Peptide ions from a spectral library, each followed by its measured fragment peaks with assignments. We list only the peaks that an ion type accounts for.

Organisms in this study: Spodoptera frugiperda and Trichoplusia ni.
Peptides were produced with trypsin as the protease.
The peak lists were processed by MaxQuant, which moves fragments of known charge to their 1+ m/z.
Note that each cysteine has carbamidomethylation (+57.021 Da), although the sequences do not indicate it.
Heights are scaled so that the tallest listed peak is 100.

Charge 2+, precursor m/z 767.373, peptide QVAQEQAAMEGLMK
129.102	7	y1-18
130.086	6	y1-17
147.113	13	y1
200.105	24	int(AQ)
200.139	80	a2
210.123	16	b2-18
211.108	7	b2-17
228.135	28	b2
240.099	6	int(QE-18)
258.109	11	int(QE)
278.153	27	y2
281.160	13	b3-18
282.144	20	b3-17
299.172	33	b3
318.113	6	int(MEG)
329.146	13	int(AQE)
386.166	6	int(QEQ)
391.236	6	y3
409.219	8	b4-18
410.203	15	b4-17
448.260	38	y4
457.206	5	int(AQEQ)
538.261	5	b5-18
539.248	14	b5-17
556.276	6	b5
559.289	6	y5-18
577.302	27	y5
609.290	6	y11-18^2
666.319	8	b6-18
708.343	41	y6
738.343	11	b7-17
779.380	50	y7
808.396	10	b8-18
809.388	5	b8-17
850.417	63	y8
939.433	8	b9-18
960.460	5	y9-18
961.450	28	y9-17
978.474	43	y9
1089.506	10	y10-18
1090.493	6	y10-17
1107.518	73	y10
1125.499	19	b11-18
1218.554	24	y11-17
1235.581	31	y11
1238.586	13	b12-18
1289.593	7	y12-17
1306.615	100	y12
1369.624	5	b13-18
Probability correct: 99%

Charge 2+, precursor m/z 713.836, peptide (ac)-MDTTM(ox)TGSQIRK
146.063	18	a1
147.112	5	y1
174.059	25	b1
289.085	34	b2
303.215	19	y2
372.124	19	b3-18
390.134	15	b3
416.302	6	y3
468.748	5	y8^2
473.171	49	b4-18
491.183	4	b4
510.268	7	y9-18^2
544.362	14	y4
620.207	7	b5-18
627.311	6	y11^2
631.387	14	y5
681.837	44	precursor-64^2
688.411	76	y6
771.456	8	y7-18
789.457	100	y7
872.492	62	y8-64
918.481	5	y8-18
936.494	47	y8
1037.542	58	y9
1074.590	6	y10-64
1138.589	33	y10
1189.614	17	y11-64
1253.616	13	y11
Probability correct: 99%

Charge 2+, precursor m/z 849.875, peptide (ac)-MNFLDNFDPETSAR
120.081	5	immonium F
146.064	5	a1
158.092	2	y1-17
174.058	19	b1
175.119	4	y1
234.123	14	int(NF-28)
262.119	3	int(NF)
288.101	52	b2
333.186	3	y3
407.176	15	a3
434.237	9	y4
435.170	17	b3
660.332	100	y6
775.360	13	y7
922.435	10	y8
1036.465	18	y9
1134.467	8	y10-17
1151.501	43	y10
1264.588	22	y11
Probability correct: 99%

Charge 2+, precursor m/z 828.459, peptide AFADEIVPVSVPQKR
175.118	2	y1
191.117	5	a2
219.112	5	b2
245.076	2	int(DE)
316.114	5	int(ADE)
405.176	2	b4
463.185	2	int(FADE)
511.298	2	y4-17
516.210	2	b5-18
528.326	5	y4
534.221	7	b5
619.309	2	a6
647.302	2	b6
714.431	2	y6
813.493	2	y7
910.549	100	y8
1009.612	27	y9
1122.698	7	y10
Probability correct: 99%